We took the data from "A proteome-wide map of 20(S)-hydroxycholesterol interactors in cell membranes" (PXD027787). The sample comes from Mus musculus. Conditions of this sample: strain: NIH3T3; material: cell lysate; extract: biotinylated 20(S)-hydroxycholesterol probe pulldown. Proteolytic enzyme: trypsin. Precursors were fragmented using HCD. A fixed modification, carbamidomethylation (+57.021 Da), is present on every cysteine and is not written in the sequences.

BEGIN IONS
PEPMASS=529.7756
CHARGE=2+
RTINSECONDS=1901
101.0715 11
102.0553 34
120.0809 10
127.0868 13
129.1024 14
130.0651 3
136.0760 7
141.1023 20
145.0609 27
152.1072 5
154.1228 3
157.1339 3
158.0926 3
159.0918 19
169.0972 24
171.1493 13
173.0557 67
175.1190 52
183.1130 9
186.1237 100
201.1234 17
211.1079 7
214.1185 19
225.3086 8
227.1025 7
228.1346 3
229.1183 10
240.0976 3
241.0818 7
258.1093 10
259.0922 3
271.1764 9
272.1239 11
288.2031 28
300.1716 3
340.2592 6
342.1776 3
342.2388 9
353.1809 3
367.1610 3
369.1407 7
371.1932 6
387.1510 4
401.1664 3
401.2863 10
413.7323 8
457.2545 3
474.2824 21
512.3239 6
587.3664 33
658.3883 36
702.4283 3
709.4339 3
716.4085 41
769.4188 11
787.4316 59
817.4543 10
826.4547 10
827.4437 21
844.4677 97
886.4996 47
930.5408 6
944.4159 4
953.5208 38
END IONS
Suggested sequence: [+43.0058]-EVEEQLIR, probable
Formula: C44H75N13O17
Intensity explained: 40%
From protein: Chondroitin sulfate proteoglycan 4 (Cspg4, Q8VHY0)
Organism: Mus musculus
Observed mass: 1057.537 Da
Residues whose order the peaks leave open: E4-Q5
Peak labels: 101.0715 Q immonium, 102.0553 E immonium, 145.0609 a1, 158.0926 y1-NH3, 173.0557 b1, 175.1190 y1, 271.1764 y2-NH3, 272.1239 b2, 288.2031 y2, 353.1809 internal-EQL-H2O, 369.1407 internal-EEQ-H2O, 371.1932 internal-EQL, 387.1510 internal-EEQ, 401.1664 b3, 401.2863 y3, 512.3239 y4-NH3, 658.3883 y5, 769.4188 y6-H2O, 787.4316 y6, 886.4996 y7